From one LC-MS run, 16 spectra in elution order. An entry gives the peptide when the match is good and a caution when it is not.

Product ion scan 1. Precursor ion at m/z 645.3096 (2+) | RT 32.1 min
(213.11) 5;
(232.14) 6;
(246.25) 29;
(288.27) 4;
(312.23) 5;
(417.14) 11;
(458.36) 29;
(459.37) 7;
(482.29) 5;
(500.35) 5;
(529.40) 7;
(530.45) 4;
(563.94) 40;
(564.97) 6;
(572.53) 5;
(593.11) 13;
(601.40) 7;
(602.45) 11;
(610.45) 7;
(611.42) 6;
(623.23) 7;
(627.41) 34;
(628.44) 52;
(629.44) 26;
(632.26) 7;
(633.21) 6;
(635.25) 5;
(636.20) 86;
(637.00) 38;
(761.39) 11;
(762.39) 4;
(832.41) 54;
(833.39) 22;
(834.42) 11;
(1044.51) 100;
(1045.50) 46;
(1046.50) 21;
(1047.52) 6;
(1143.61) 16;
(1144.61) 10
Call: RAC[Propionamide]GC[Carbamidomethyl]AAAPDVK
Reliability: 0.35
Fragment assignments: 246.25 y2+, 458.36 y4+, 529.40 y5+, 572.53 b11++, 601.40 b5-H2O+, 636.20 precursor-H2O++, 761.39 b7+, 762.39 b7+ M+1, 832.41 b8+, 833.39 b8+ M+1, 1044.51 b10+, 1045.50 b10+ M+1, 1143.61 b11+, 1144.61 b11+ M+1

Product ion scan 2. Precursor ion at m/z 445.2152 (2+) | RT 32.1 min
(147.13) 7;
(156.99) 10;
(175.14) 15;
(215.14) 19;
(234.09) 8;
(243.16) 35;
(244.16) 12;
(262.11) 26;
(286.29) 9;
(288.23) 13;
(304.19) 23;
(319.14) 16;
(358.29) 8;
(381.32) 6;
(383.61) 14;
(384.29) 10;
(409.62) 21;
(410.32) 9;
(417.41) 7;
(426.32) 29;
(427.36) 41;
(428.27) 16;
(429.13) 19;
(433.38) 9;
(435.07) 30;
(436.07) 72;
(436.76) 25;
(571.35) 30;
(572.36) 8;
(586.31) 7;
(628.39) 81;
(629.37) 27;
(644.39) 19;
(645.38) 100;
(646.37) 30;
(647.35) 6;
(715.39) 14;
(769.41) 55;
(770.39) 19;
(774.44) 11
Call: DELDLER
Reliability: 0.75
Fragment assignments: 156.99 y1-H2O+, 175.14 y1+, 304.19 y2+, 358.29 b3+, 417.41 y3+, 436.07 precursor-H2O++, 586.31 b5+, 645.38 y5+, 646.37 y5+ M+1, 715.39 b6+, 774.44 y6+

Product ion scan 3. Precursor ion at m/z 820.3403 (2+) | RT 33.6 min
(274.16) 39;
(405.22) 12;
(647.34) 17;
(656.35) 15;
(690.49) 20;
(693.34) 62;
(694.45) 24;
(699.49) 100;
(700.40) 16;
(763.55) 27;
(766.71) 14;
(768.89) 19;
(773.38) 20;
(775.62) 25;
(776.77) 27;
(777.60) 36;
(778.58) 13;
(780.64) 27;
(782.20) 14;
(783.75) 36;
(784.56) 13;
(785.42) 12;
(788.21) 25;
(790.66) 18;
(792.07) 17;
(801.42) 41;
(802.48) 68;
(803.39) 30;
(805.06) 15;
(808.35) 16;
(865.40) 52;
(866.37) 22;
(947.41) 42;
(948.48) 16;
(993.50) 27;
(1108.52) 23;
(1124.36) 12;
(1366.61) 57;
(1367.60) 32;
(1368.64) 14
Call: IEC[Carbamidomethyl]D[Methyl]DKGDGSC[Carbamidomethyl]DVR
Reliability: 0.80
Could also be: IEC[Carbamidomethyl]DD[Methyl]KGDGSC[Carbamidomethyl]DVR 0.05
Fragment assignments for the leading candidate: 274.16 y2+, 647.34 b5+, 690.49 y12-H2O++, 693.34 y6+, 694.45 y6+ M+1, 699.49 y12++, 808.35 y7+, 865.40 y8+, 866.37 y8+ M+1, 947.41 b8+, 948.48 b8+ M+1, 993.50 y9+, 1108.52 y10+, 1366.61 b12+, 1367.60 b12+ M+1

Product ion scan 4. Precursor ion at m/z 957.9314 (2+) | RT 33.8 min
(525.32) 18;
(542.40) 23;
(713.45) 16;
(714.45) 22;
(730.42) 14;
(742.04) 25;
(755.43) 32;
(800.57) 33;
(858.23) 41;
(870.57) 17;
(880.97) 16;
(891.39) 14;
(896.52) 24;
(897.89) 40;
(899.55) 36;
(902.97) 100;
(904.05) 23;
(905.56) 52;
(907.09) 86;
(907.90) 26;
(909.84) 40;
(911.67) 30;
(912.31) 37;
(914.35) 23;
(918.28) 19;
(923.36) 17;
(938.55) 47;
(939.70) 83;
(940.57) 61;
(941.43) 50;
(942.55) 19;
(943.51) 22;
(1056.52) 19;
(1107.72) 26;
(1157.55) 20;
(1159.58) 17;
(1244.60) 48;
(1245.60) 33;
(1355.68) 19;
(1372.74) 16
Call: AQDVQQSTDADTEGHSPK picked at isotope +1
Reliability: 0.99
Explained intensity: 28%
Fragment assignments: 525.32 y5+ or b5-NH3+, 542.40 b5+, 742.04 y14-H2O++, 755.43 y7+, 800.57 y15++, 858.23 y16++ or b8+, 870.57 y8+, 1056.52 y10+, 1157.55 y11+, 1159.58 b11+, 1244.60 y12+, 1245.60 y12+ M+1, 1355.68 y13-NH3+, 1372.74 y13+

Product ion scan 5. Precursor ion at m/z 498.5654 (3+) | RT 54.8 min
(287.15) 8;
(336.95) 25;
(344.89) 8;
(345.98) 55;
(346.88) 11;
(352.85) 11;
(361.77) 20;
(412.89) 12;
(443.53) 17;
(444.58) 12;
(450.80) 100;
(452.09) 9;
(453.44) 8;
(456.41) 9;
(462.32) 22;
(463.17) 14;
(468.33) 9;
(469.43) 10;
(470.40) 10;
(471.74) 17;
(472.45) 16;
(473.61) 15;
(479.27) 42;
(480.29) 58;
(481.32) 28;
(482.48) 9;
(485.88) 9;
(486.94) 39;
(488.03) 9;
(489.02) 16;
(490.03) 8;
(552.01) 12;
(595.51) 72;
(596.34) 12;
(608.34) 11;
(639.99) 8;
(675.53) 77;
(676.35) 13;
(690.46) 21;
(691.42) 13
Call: GSC[Carbamidomethyl]SRPQLC[Carbamidomethyl]VC[Propionamide]R
Reliability: 0.35
Fragment assignments: 287.15 b3-H2O+, 450.80 y10+++, 552.01 y8++, 595.51 y9++, 608.34 y4+, 675.53 y10++

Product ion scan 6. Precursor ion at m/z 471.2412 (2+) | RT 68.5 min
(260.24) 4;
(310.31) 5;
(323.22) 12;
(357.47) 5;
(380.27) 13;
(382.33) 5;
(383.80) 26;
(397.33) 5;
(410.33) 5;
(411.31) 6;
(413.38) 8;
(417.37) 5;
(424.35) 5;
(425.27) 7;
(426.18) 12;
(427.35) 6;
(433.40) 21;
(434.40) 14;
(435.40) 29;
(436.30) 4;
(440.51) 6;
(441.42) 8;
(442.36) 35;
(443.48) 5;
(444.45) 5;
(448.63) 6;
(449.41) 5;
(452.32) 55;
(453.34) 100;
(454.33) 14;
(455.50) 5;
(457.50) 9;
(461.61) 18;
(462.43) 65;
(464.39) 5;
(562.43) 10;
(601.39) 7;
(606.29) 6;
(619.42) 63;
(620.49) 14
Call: [Formyl]-FFGEGTKK
Reliability: 0.85
Explained intensity: 37%
Fragment assignments: 310.31 y6++, 323.22 b2+, 380.27 b3+, 383.80 y7++, 433.40 y4+, 462.43 precursor-H2O++, 562.43 y5+, 601.39 y6-H2O+, 619.42 y6+, 620.49 y6+ M+1

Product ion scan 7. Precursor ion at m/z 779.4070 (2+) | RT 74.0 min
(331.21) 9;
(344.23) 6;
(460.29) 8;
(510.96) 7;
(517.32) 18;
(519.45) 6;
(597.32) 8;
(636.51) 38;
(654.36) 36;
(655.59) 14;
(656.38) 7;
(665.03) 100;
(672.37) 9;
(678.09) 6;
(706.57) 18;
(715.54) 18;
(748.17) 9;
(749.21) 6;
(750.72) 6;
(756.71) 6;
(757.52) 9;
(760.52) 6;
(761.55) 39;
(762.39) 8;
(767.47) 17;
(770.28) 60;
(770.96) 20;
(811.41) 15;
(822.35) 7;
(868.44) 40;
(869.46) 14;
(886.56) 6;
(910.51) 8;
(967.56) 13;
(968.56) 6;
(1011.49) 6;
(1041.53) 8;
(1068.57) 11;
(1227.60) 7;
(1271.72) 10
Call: unassigned

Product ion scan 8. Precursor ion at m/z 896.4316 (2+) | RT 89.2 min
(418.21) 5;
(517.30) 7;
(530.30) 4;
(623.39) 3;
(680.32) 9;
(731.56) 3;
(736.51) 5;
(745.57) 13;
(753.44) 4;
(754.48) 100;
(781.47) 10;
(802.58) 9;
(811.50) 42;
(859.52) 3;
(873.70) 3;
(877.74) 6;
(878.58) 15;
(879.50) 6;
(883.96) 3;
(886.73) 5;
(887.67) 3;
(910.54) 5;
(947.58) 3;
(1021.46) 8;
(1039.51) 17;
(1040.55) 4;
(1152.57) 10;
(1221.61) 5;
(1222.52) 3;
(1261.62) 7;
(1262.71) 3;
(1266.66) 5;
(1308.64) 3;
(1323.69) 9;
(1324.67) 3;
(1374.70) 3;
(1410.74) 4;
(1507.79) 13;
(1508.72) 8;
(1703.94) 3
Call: VANPSGNLT[Formyl]ETYVQDR
Reliability: 0.90
Explained intensity: 79%
Fragment assignments: 418.21 y3+, 517.30 y4+, 623.39 b7-NH3+, 680.32 y5+, 736.51 b8-NH3+, 745.57 y13-H2O++, 753.44 b8+, 754.48 y13++, 781.47 y6+, 802.58 y14-H2O++, 811.50 y14++, 910.54 y7+, 1021.46 y8-H2O+, 1039.51 y8+, 1040.55 y8+ M+1, 1152.57 y9+, 1266.66 y10+, 1323.69 y11+, 1324.67 y11+ M+1, 1374.70 b13+, 1410.74 y12+, 1507.79 y13+, 1508.72 y13+ M+1

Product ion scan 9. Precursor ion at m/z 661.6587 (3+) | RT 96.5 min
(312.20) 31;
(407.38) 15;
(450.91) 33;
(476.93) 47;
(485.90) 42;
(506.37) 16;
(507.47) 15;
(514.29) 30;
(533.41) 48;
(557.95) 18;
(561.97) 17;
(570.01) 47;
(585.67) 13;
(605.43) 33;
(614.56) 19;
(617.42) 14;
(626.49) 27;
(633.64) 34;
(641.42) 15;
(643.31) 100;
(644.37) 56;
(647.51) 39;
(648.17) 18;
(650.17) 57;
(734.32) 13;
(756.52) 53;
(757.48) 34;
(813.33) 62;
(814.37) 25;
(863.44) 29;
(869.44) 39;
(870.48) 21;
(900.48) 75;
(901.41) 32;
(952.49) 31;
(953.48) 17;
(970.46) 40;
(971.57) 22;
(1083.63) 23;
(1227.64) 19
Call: [Formyl]-IGGDRNDITLSGLESDHR
Reliability: 0.85
Explained intensity: 73%
Fragment assignments: 312.20 y2+, 407.38 y7++, 450.91 y8++, 476.93 b9-H2O++, 485.90 b9++, 514.29 y4+, 533.41 b10-H2O++, 557.95 y10++, 585.67 b11++, 605.43 b12-H2O++ or y11-H2O++, 614.56 y11++ or b12++, 641.42 b6+, 643.31 y5+, 644.37 y5+ M+1, 756.52 y6+ or b7+, 813.33 y7+, 814.37 y7+ M+1, 869.44 b8+, 870.48 b8+ M+1, 900.48 y8+, 901.41 y8+ M+1, 952.49 b9-H2O+, 953.48 b9-H2O+ M+1, 970.46 b9+, 971.57 b9+ M+1, 1083.63 b10+, 1227.64 y11+ or b12+

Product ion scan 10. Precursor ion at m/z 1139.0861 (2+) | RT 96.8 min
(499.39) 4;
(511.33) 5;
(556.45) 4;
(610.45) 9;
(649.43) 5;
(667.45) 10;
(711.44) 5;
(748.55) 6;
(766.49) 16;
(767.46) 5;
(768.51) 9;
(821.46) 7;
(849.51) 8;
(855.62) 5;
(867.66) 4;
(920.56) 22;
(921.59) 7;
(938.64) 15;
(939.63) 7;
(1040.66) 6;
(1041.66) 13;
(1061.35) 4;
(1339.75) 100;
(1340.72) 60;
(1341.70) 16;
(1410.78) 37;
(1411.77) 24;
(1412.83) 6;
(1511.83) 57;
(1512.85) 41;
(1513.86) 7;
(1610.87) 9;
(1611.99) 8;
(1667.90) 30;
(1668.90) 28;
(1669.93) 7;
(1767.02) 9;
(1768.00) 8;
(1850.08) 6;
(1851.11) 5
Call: VGPVSAVGVTAPEEESPD[Carbamidomethyl]APLAK
Reliability: 0.45
Could also be: VGPVSAVGVTAPEE[Carbamidomethyl]ESPDAPLAK 0.10; VGPVSAVGVTAPEEE[Carbamidomethyl]SPDAPLAK 0.10; VGPVSAVGVTAPE[Carbamidomethyl]EESPDAPLAK 0.10
Fragment assignments for the leading candidate: 499.39 y5+, 511.33 b6+, 610.45 b7+, 649.43 b8-H2O+, 667.45 b8+, 748.55 b9-H2O+, 766.49 b9+, 767.46 b9+ M+1, 768.51 y7+, 849.51 b10-H2O+, 855.62 y8+, 867.66 b10+, 920.56 b11-H2O+, 938.64 b11+, 939.63 b11+ M+1, 1061.35 y21++, 1339.75 y12+, 1340.72 y12+ M+1, 1410.78 y13+, 1411.77 y13+ M+1, 1511.83 y14+, 1512.85 y14+ M+1, 1610.87 y15+, 1611.99 y15+ M+1, 1667.90 y16+, 1668.90 y16+ M+1, 1767.02 y17+, 1768.00 y17+ M+1, 1850.08 b19+, 1851.11 b19+ M+1

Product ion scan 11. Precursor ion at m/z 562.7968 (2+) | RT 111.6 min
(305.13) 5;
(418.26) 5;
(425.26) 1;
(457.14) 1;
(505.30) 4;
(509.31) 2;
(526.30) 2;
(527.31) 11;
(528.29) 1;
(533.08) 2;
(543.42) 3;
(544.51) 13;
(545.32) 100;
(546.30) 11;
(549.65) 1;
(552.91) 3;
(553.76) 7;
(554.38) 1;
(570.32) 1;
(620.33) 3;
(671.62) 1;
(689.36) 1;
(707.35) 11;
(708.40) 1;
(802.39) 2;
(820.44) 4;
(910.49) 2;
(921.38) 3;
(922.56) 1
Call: [Formyl]-IYLSDSLTGK
Reliability: 0.85
Explained intensity: 10%
Fragment assignments: 553.76 precursor-H2O++, 707.35 y7+ or b6+, 921.38 b8+, 922.56 b8+ M+1

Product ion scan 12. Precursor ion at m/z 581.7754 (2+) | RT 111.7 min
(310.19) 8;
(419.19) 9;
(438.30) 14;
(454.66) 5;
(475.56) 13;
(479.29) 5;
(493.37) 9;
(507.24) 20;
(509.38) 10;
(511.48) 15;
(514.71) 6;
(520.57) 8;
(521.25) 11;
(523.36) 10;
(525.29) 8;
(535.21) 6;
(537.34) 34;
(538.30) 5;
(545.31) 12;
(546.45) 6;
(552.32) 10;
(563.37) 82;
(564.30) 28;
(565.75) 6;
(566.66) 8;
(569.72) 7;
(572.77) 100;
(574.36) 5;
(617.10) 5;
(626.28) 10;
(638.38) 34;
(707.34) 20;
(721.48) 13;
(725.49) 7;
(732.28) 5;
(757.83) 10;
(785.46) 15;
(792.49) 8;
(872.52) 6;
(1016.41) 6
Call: [Formyl]-FDSFTVQYK
Reliability: 0.85
Explained intensity: 48%
Fragment assignments: 310.19 y2+, 438.30 y3+, 507.24 b4-H2O+, 525.29 b4+, 537.34 y4+, 538.30 y4+ M+1, 572.77 precursor-H2O++, 626.28 b5+, 638.38 y5+, 707.34 b6-H2O+, 725.49 b6+, 785.46 y6+, 872.52 y7+, 1016.41 b8+

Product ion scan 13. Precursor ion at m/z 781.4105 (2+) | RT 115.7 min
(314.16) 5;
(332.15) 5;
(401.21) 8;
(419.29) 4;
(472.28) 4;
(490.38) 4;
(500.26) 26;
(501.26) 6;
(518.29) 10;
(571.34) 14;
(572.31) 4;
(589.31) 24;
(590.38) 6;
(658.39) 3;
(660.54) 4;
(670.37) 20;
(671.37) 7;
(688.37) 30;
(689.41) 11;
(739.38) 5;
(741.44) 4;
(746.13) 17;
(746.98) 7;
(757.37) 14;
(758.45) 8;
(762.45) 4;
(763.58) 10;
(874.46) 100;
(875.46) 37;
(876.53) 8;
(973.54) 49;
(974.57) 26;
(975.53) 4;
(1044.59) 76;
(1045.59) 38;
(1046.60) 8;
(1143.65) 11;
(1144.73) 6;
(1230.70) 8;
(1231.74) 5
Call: SPFSVAVSPSLDLS[Formyl]K
Reliability: 0.75
Could also be: SPFSVAVSPS[Formyl]LDLSK 0.10
Fragment assignments for the leading candidate: 314.16 b3-H2O+, 332.15 b3+, 401.21 b4-H2O+, 419.29 b4+, 472.28 y4-H2O+, 500.26 b5-H2O+, 518.29 b5+, 571.34 b6-H2O+, 589.31 b6+, 590.38 b6+ M+1, 670.37 b7-H2O+, 688.37 b7+, 757.37 b8-H2O+, 758.45 b8-H2O+ M+1, 874.46 y8+, 875.46 y8+ M+1, 973.54 y9+, 974.57 y9+ M+1, 1044.59 y10+, 1045.59 y10+ M+1, 1143.65 y11+, 1144.73 y11+ M+1, 1230.70 y12+, 1231.74 y12+ M+1

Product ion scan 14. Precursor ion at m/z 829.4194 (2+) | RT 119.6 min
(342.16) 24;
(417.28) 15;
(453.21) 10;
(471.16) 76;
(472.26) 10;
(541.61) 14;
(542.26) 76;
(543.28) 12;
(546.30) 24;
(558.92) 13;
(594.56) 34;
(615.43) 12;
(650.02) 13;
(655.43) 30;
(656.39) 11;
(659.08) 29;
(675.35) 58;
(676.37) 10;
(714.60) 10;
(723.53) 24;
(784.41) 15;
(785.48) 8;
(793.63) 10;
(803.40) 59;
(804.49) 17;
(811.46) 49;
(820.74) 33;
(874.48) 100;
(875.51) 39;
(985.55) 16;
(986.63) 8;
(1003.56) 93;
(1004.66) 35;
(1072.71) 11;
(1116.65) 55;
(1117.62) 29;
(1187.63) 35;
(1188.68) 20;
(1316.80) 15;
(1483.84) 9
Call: [Formyl]-ALEEALEAKEELER
Reliability: 0.90
Explained intensity: 92%
Fragment assignments: 342.16 b3+, 417.28 y3+, 453.21 b4-H2O+, 471.16 b4+, 472.26 b4+ M+1, 542.26 b5+, 543.28 b5+ M+1, 546.30 y4+, 558.92 y9++, 594.56 y10++, 650.02 y11-H2O++, 655.43 b6+, 656.39 b6+ M+1, 659.08 y11++, 675.35 y5+, 676.37 y5+ M+1, 714.60 y12-H2O++, 723.53 y12++, 784.41 b7+, 785.48 b7+ M+1, 803.40 y6+, 804.49 y6+ M+1, 820.74 precursor-H2O++, 874.48 y7+, 875.51 y7+ M+1, 985.55 y8-H2O+, 986.63 y8-H2O+ M+1, 1003.56 y8+, 1004.66 y8+ M+1, 1116.65 y9+, 1117.62 y9+ M+1, 1187.63 y10+, 1188.68 y10+ M+1, 1316.80 y11+, 1483.84 b13+

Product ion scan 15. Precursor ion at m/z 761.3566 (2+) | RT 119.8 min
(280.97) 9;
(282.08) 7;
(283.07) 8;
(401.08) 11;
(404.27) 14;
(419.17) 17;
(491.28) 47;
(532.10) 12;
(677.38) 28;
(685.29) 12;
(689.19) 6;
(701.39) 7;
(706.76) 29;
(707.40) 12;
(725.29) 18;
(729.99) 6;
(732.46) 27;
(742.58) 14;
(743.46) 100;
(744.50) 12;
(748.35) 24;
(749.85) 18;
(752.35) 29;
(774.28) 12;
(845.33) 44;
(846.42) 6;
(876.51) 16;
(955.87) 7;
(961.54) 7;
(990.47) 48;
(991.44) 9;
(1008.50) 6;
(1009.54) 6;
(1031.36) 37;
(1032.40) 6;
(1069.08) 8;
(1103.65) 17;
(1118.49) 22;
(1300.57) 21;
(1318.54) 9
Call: [Formyl]-C[Carbamidomethyl]TELNQAWSSLGK
Reliability: 0.90
Explained intensity: 57%
Fragment assignments: 401.08 b3-H2O+, 404.27 y4+, 419.17 b3+, 491.28 y5+, 532.10 b4+, 677.38 y6+, 748.35 y7+, 752.35 precursor-H2O++, 774.28 b6+, 845.33 b7+, 846.42 b7+ M+1, 876.51 y8+, 990.47 y9+, 991.44 y9+ M+1, 1031.36 b8+, 1032.40 b8+ M+1, 1103.65 y10+, 1118.49 b9+, 1300.57 b11-H2O+, 1318.54 b11+

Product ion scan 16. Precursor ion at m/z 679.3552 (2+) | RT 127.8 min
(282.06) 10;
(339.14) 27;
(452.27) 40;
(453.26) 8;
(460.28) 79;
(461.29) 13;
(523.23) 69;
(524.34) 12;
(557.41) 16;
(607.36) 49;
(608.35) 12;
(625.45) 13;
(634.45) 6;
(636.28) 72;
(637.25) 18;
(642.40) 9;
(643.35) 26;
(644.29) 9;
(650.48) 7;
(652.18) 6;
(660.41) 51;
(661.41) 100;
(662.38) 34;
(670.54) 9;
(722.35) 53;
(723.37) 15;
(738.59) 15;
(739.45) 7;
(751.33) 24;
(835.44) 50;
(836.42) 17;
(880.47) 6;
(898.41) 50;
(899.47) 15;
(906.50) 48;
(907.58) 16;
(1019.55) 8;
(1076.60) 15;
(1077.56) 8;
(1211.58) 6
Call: [Formyl]-GPVGLAIDFPESK
Reliability: 0.90
Explained intensity: 71%
Fragment assignments: 282.06 b3+, 339.14 b4+, 452.27 b5+, 453.26 b5+ M+1, 460.28 y4+, 461.29 y4+ M+1, 523.23 b6+, 524.34 b6+ M+1, 607.36 y5+, 608.35 y5+ M+1, 636.28 b7+, 637.25 b7+ M+1, 670.54 precursor-H2O++, 722.35 y6+, 723.37 y6+ M+1, 751.33 b8+, 835.44 y7+, 836.42 y7+ M+1, 880.47 b9-H2O+, 898.41 b9+, 899.47 b9+ M+1, 906.50 y8+, 907.58 y8+ M+1, 1019.55 y9+, 1076.60 y10+, 1077.56 y10+ M+1, 1211.58 b12+

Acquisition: Sampled organism(s): Homo sapiens. Experimental condition: material: carotid atherosclerotic plaque tissue; clinical group: carotid atherosclerosis; method: SDS-PAGE in-gel tryptic digest, label-free LC-MS/MS; fraction: gel band 1. Cleavage enzyme: trypsin. Fragmentation mode: CID. Fragment tolerance: 0.5 m/z.